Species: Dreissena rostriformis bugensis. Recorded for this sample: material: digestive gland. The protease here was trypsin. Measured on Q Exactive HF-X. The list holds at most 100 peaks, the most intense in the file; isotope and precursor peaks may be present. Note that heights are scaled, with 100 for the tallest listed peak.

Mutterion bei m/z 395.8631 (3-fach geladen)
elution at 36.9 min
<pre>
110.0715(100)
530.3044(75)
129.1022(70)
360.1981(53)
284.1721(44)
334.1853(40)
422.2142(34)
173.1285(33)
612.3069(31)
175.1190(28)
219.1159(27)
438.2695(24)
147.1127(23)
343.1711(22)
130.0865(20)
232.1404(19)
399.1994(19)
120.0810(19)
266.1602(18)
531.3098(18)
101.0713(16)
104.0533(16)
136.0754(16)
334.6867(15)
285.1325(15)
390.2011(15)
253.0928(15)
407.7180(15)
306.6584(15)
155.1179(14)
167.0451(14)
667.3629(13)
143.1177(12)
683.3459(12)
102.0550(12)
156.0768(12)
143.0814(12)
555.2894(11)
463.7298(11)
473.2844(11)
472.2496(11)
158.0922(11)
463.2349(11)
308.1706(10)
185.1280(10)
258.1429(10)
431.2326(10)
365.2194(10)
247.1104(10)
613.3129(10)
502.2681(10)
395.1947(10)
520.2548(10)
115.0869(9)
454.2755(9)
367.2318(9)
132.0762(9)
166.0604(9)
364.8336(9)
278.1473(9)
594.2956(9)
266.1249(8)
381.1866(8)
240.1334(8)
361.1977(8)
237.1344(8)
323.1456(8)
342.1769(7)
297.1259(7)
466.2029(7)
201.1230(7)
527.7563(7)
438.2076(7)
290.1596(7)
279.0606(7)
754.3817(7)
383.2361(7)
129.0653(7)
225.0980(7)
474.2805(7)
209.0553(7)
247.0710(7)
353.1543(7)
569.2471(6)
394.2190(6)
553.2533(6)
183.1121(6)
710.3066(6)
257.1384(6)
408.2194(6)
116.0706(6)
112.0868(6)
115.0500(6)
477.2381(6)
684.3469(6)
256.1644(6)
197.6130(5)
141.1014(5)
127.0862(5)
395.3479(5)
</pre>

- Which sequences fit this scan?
  NQEFHGIQGR
Est. probability: 0.99

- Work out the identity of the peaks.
  101.0713 -> imm. Q | 102.0550 -> imm. E | 110.0715 -> imm. H | 112.0868 -> imm. R-NH3 | 120.0810 -> imm. F | 158.0922 -> y1-NH3 | 175.1190 -> y1 | 225.0980 -> b2-H2O | 232.1404 -> y2 | 308.1706 -> int HGI | 334.1853 -> y6^2 | 334.6867 -> y6^2 M+1 | 343.1711 -> y3-NH3 | 360.1981 -> y3 | 361.1977 -> y3 M+1 | 407.7180 -> y7^2 | 408.2194 -> y7^2 M+1 | 463.2349 -> y8-H2O^2 | 463.7298 -> y8-NH3^2 | 473.2844 -> y4 | 527.7563 -> y9-NH3^2 | 530.3044 -> y5 | 531.3098 -> y5 M+1 | 667.3629 -> y6

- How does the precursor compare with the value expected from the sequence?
  theoretical_mz=395.8635; error=-1.0 ppm.

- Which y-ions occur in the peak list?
  y1, y2, y3, y4, y5, y6 and y7.

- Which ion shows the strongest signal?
  The peak at m/z 110.0715 belongs to imm. H, i.e. the immonium ion of histidine.

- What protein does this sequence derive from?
  Alpha-galactosidase (DPMN_113170, A0A9D4KHH6, Dreissena polymorpha), residues 305 to 314.